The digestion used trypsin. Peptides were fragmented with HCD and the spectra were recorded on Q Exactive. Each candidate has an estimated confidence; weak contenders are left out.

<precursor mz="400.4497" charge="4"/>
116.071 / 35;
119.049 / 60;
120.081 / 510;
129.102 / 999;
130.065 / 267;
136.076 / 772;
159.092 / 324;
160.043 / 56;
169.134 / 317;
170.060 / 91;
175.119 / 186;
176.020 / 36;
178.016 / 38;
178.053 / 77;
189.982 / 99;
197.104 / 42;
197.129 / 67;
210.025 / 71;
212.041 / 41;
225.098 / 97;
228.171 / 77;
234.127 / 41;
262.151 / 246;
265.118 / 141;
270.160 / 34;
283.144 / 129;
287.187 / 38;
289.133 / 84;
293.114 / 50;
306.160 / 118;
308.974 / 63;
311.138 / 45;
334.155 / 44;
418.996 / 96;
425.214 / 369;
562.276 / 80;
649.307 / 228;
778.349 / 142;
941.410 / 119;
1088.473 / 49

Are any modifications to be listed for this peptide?
No modification to report.

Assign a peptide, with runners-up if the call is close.
PVKWFYESHYSR
Match probability: 99%

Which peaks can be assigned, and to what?
m/z 120.08: immonium F
m/z 136.08: immonium Y
m/z 159.09: immonium W
m/z 169.13: a2
m/z 175.12: y1
m/z 197.10: internal SH-CO
m/z 197.13: b2
m/z 225.10: internal SH
m/z 228.17: internal VK
m/z 262.15: y2
m/z 265.12: internal YE-CO
m/z 283.14: internal FY-CO
m/z 293.11: internal YE
m/z 306.16: internal WF-CO
m/z 311.14: internal FY
m/z 334.16: internal WF
m/z 425.21: y3
m/z 562.28: y4
m/z 649.31: y5
m/z 778.35: y6
m/z 941.41: y7
m/z 1088.47: y8

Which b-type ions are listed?
b2.

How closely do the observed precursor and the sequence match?
m/z calculated: 400.4492. Resulting error: +1.2 ppm.

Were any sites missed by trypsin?
1 altogether: after K3.